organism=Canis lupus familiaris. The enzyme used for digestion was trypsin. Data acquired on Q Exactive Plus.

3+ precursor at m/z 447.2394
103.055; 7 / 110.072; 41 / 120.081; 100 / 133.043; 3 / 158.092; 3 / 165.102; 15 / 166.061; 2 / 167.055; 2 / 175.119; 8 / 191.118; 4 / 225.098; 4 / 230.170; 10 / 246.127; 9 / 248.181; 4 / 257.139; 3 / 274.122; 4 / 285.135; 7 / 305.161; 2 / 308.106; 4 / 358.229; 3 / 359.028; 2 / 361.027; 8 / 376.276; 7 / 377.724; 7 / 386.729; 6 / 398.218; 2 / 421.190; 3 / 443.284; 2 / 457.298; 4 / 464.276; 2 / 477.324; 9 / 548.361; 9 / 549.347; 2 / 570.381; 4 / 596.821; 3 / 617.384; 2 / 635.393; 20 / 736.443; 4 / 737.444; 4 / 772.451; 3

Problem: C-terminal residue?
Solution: K, that is, lysine.

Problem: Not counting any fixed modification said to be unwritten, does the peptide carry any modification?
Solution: Yes, namely carbamidomethylation on C2 and a TMT 6/10/11-plex tag on K9.

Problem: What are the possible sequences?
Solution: FC[+57.0215]LFHSATK[+229.1629]
ID confidence: confident, 99%

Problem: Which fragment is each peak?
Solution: immonium H 110.072; immonium F 120.081; immonium C(cam) 133.043; HS internal 225.098; tag ion 230.170; C[+57.0215]L-CO internal 246.127; FH-CO internal 257.139; C[+57.0215]L internal 274.122; FH internal 285.135; b2+ 308.106; y1+ 376.276; y5-H2O++ 377.724; y5++ 386.729; y8+++ 398.218; b3+ 421.190; y2+ 477.324; y3+ 548.361; y8++ 596.821; y4-H2O+ 617.384; y4+ 635.393; y5+ 772.451